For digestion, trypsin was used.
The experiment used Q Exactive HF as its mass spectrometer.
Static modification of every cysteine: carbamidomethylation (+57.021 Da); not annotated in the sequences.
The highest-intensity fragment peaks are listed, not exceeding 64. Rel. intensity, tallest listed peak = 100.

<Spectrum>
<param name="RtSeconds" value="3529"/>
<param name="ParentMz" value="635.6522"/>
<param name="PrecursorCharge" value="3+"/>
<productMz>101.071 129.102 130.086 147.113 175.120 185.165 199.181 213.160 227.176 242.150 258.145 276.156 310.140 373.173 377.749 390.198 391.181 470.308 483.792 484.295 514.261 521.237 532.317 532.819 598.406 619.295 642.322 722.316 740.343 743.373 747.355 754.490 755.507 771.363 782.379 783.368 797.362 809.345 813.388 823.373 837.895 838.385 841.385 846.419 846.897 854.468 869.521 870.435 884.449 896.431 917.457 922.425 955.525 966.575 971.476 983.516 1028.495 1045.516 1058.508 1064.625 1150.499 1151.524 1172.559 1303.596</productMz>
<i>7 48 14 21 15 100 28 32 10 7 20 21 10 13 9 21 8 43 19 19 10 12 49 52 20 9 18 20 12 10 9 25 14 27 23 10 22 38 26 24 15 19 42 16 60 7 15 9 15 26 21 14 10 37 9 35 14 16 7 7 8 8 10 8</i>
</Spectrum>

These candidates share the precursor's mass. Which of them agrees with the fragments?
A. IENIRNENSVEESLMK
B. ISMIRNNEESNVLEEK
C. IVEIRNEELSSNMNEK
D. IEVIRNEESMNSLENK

Answer: C
Matched b and y ion counts: 2 for A, 3 for B, 13 for C and 7 for D.

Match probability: 99%
Explained peaks: {"147.11": "y(1)", "276.16": "y(2)", "390.20": "y(3)", "521.24": "y(4)", "722.32": "y(6)", "809.35": "y(7)", "922.43": "y(8)", "782.38": "y(13) 2+", "846.90": "y(14) 2+", "896.43": "y(15) 2+", "213.16": "b(2)", "854.47": "b(7)", "983.52": "b(8)", "129.10": "y(1)-H2O", "130.09": "y(1)-NH3", "258.15": "y(2)-H2O", "373.17": "y(3)-NH3", "837.90": "y(14)-H2O 2+", "838.39": "y(14)-NH3 2+", "185.17": "a(2)", "955.53": "a(8)"}
Looks chimeric with: YRDFTGTPPDGVKPVVR [z=3] - y(1) 175.12, y(4) 470.31, y(5) 598.41, y(7) 754.49, b(7) 841.39, y(8) 869.52, y(9) 966.58